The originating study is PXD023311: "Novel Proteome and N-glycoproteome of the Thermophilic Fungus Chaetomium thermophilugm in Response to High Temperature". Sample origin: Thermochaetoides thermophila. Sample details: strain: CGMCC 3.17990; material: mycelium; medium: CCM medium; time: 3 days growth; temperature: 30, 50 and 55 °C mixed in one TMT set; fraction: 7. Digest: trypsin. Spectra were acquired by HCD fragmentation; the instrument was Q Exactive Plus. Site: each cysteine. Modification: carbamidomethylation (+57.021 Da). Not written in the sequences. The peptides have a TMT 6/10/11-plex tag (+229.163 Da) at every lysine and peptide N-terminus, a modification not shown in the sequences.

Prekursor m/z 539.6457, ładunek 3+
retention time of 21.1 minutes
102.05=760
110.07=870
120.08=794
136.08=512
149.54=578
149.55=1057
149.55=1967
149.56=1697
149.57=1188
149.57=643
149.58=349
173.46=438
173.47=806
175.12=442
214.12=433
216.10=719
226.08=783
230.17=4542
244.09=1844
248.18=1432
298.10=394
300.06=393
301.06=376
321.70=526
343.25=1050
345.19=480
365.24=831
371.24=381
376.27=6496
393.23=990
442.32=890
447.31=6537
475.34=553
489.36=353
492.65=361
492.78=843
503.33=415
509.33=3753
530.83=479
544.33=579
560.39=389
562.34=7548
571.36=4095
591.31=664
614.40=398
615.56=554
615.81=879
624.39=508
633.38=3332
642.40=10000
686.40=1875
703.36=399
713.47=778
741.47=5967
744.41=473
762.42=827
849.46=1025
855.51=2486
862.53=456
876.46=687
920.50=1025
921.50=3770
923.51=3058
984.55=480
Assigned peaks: 376.27 [y1 +K]; 447.31 [y2 +A]; 562.34 [y3 +D]; 633.38 [y4 +A]; 762.42 [y5 +E]; 876.46 [y6 +N]; 343.25 [b1 +L]; 442.32 [b2 +V]; 571.36 [b3 +E]; 642.40 [b4 +A]; 741.47 [b5 +V]; 855.51 [b6 +N]; 984.55 [b7 +E]; 544.33 [y3-H2O]; 744.41 [y5-H2O]; 624.39 [b4-H2O]; 614.40 [a4]; 713.47 [a5]; 214.12 [internal-VN]; 216.10 [internal-NE-CO]; 226.08 [internal-NE-H2O]; 244.09 [internal-NE]; 102.05 [Imm-E]; 230.17 [tag ion]
Peptide candidates:
1. LVEAVNEADAK [0.99]
Elemental formula: C65[13C]8H123N15[15N]2O23
Calculated mass: 1615.9187 Da
Precursor mass error: -2.1 ppm
Protein: Nucleoporin NUP133 (NUP133, G0S9A7)